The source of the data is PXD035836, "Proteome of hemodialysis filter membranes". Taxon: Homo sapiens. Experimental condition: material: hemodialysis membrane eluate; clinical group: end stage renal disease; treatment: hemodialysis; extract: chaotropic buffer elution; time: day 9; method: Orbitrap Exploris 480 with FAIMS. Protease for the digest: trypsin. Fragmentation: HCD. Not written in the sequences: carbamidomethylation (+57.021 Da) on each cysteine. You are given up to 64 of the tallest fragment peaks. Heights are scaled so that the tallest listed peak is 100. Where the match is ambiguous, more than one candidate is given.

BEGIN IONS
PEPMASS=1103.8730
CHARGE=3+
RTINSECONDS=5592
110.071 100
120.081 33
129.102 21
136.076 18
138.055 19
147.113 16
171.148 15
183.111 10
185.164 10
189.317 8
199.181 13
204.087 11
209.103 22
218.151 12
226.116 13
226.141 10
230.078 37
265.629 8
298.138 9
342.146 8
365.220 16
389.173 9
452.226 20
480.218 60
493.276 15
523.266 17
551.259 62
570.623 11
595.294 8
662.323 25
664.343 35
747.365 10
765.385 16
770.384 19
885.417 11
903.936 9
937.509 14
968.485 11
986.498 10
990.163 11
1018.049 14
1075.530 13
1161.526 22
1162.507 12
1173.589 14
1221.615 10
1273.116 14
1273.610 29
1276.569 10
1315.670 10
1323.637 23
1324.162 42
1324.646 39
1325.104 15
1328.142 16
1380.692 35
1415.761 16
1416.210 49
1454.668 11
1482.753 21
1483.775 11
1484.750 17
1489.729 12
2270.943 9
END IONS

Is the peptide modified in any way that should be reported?
No modification to report.

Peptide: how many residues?
Its length is 29 residues.

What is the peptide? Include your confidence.
DNIHALTAQGTSELRVDLVDFEDNYQFAK
Confidence: near certain, 99%

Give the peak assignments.
imm H	110.071
imm F	120.081
y1-H2O	129.102
imm Y	136.076
y1	147.113
y3^2+	183.111
int. HA	209.103
y2	218.151
b2	230.078
y3	365.220
a4	452.226
b4	480.218
y4	493.276
a5	523.266
b5	551.259
b6	664.343
b7	765.385
y6	770.384
y7	885.417
y16^2+	986.498
y9	1161.526
y20^2+	1173.589
y22^2+	1273.116
y22^2+ 13C	1273.610
y10	1276.569
y23^2+	1323.637